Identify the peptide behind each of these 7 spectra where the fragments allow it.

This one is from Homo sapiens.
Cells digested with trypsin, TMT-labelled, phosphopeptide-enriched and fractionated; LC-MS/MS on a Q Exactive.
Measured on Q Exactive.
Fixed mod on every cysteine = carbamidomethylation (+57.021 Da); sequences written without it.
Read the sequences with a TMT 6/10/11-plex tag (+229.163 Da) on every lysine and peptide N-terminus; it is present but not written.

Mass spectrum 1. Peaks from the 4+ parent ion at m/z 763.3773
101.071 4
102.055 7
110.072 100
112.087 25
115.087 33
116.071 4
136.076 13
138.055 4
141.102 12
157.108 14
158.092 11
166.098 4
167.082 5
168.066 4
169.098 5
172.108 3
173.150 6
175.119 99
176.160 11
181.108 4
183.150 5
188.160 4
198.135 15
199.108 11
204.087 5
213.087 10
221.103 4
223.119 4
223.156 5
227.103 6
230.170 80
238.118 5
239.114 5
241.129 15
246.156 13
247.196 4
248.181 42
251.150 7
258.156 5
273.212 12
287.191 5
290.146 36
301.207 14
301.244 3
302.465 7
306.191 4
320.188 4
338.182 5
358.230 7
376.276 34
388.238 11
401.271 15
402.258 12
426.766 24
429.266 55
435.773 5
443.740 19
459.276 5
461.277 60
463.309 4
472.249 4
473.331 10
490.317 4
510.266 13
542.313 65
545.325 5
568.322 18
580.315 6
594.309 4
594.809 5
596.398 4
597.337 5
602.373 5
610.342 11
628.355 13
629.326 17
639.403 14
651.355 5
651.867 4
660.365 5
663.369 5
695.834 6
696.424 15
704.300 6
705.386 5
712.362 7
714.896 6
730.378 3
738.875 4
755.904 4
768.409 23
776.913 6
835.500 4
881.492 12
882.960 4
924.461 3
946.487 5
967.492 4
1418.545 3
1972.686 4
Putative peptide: no reliable match
Precursor neutral mass: 3049.480 Da

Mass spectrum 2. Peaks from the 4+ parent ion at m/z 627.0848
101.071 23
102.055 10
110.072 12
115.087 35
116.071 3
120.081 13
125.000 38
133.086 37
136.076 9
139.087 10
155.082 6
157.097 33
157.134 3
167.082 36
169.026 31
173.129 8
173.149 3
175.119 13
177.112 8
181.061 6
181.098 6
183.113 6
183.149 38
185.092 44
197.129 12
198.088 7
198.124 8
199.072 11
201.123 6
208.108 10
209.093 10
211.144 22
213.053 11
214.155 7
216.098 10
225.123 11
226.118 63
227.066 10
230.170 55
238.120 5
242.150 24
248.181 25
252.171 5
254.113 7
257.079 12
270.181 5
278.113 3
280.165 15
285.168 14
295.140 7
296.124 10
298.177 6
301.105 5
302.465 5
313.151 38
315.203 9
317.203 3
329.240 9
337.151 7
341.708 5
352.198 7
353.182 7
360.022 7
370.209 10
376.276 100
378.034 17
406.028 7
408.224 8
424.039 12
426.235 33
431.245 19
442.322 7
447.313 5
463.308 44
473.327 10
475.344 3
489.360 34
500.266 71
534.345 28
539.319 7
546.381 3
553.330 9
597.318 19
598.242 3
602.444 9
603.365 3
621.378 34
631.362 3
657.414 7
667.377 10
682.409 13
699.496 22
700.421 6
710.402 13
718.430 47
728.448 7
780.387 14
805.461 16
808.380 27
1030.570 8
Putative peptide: SNS[Phospho]PLPSIQLQPQSPSASK picked at isotope +1 (near certain)
Precursor neutral mass: 2504.310 Da (M+1 peak)
Order not shown by the fragments: P4-L5, P6-Q11, P12-Q13
Annotation:
y1: 376.276
y2: 463.308
y3: 534.345
y4: 621.378
y5: 718.430
y6: 805.461
y8: 1030.570
b1: 317.203
b2: 431.245
b3: 598.242
b5: 808.380
y4-H2O: 603.365
y5-H2O: 700.421
b3-H3PO4: 500.266
b4-H3PO4: 597.318
b5-H3PO4: 710.402
a5: 780.387
int(LPS-H2O): 280.165
int(PQS-H2O): 295.140
int(LPS): 298.177
int(PQS): 313.151
int(QLQ): 370.209
int(PSIQ): 426.235
int(PSIQL): 539.319
int(PSIQLQ): 667.377
imm Q: 101.071
intact tag: 230.170

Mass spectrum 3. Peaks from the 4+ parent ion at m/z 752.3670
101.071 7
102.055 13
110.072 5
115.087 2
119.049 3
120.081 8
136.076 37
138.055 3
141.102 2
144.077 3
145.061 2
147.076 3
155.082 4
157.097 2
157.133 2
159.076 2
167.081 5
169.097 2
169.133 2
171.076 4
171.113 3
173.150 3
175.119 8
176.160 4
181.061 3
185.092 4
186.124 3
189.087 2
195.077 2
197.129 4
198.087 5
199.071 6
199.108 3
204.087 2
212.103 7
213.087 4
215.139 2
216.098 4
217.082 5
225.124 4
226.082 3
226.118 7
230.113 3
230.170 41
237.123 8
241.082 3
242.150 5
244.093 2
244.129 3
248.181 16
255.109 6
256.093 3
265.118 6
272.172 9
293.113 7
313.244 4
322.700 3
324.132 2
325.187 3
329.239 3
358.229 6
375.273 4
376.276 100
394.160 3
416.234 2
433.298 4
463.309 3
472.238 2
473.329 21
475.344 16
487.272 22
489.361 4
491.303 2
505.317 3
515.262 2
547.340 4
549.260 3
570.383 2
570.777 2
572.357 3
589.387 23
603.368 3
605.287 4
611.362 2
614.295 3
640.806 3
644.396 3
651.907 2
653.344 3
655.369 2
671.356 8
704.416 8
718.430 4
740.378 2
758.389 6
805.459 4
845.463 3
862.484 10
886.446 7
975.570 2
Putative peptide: no reliable match
Precursor neutral mass: 3005.439 Da

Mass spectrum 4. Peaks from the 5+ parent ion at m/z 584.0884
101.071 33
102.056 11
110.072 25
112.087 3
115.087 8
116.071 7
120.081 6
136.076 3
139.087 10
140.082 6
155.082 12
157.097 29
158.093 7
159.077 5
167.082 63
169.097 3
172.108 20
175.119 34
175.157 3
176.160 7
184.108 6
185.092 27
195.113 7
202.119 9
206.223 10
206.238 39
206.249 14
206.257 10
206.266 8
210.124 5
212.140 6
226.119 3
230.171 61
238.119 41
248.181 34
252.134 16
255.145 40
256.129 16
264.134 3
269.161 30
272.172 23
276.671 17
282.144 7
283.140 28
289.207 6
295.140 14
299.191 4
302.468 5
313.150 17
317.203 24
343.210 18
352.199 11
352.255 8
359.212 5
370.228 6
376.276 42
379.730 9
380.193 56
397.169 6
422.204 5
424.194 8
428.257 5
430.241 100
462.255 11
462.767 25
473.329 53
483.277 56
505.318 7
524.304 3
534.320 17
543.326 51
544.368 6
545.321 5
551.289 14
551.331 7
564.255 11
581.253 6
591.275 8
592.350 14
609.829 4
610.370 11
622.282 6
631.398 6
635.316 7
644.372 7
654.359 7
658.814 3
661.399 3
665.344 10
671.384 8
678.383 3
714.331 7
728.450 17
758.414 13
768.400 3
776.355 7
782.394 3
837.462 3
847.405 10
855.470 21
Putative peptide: no peptide assigned
Precursor neutral mass: 2915.406 Da

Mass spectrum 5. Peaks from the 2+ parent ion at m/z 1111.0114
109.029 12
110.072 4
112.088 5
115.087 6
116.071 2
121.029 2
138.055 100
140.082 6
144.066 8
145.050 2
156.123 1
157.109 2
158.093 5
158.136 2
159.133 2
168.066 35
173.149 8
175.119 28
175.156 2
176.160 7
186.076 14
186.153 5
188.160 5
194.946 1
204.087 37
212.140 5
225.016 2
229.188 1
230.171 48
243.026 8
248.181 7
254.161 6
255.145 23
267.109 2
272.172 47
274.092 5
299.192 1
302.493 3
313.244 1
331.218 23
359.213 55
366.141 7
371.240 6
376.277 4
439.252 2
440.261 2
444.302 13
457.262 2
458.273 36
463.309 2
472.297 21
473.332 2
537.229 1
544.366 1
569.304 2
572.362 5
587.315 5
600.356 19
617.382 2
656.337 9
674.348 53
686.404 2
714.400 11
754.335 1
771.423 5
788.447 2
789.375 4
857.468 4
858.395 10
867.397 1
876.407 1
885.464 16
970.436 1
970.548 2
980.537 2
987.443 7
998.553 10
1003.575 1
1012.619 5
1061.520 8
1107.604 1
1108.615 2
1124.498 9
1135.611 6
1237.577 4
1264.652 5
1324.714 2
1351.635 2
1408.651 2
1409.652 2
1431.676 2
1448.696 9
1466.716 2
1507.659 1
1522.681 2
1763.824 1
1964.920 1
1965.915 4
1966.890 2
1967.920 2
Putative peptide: none found
Precursor neutral mass: 2220.008 Da

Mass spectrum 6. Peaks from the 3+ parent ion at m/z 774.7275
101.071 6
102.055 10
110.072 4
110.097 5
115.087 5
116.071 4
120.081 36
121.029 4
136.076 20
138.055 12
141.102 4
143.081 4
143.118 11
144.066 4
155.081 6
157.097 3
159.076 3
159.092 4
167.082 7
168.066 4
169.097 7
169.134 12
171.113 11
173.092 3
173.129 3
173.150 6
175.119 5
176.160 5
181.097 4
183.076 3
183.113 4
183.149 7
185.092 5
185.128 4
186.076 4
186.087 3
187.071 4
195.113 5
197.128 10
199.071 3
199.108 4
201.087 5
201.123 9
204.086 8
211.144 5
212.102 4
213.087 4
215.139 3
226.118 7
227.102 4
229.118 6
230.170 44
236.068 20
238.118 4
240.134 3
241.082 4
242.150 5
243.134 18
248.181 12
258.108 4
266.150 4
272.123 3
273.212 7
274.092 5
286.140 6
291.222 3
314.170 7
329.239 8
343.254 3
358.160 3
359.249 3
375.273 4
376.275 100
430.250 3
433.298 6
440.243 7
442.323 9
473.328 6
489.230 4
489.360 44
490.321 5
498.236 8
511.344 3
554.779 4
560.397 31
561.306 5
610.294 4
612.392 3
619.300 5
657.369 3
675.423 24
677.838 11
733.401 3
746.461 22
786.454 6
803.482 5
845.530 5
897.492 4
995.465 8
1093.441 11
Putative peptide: VLS[Phospho]TS[Phospho]TDLEAAVADALK (toss-up); else VLS[Phospho]TST[Phospho]DLEAAVADALK (long shot); else VLST[Phospho]S[Phospho]TDLEAAVADALK (long shot); else VLSTS[Phospho]T[Phospho]DLEAAVADALK (long shot)
Precursor neutral mass: 2321.161 Da
Annotation under the best match:
y1: 376.275
y2: 489.360
y3: 560.397
y4: 675.423
y5: 746.461
y6: 845.530
b1: 329.239
b2: 442.323
b7: 1093.441
y1-NH3: 359.249
b3-H3PO4: 511.344
b4-H3PO4: 612.392
b7-H3PO4: 995.465
int(AAV): 242.150
int(ADA): 258.108
int(EAA): 272.123
int(VAD): 286.140
int(LEA): 314.170
int(DLE): 358.160
imm E: 102.055
intact tag: 230.170

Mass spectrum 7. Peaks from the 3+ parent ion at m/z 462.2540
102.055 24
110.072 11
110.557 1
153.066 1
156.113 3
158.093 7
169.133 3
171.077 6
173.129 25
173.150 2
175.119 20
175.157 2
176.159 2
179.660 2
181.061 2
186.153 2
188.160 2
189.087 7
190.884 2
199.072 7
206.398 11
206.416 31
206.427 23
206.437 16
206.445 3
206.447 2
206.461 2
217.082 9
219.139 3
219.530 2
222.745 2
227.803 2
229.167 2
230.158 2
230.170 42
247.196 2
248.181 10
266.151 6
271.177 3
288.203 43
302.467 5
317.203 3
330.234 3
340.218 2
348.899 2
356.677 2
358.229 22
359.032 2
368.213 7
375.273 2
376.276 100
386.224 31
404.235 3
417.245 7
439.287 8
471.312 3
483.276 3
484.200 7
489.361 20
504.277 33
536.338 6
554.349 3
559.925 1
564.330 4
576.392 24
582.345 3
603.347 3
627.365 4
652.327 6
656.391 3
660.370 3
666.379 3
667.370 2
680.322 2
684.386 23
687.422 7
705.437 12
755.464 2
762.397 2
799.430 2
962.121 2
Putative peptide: SS[Phospho]PVESLK (near certain)
Precursor neutral mass: 1383.740 Da
Order not shown by the fragments: P3-V4
Annotation:
y1: 376.276
y2: 489.361
y3: 576.392
y4: 705.437
b1: 317.203
b2: 484.200
b4: 680.322
y4-H2O: 687.422
b2-H3PO4: 386.224
b3-H3PO4: 483.276
b4-H3PO4: 582.345
a4: 652.327
imm E: 102.055
intact tag: 230.170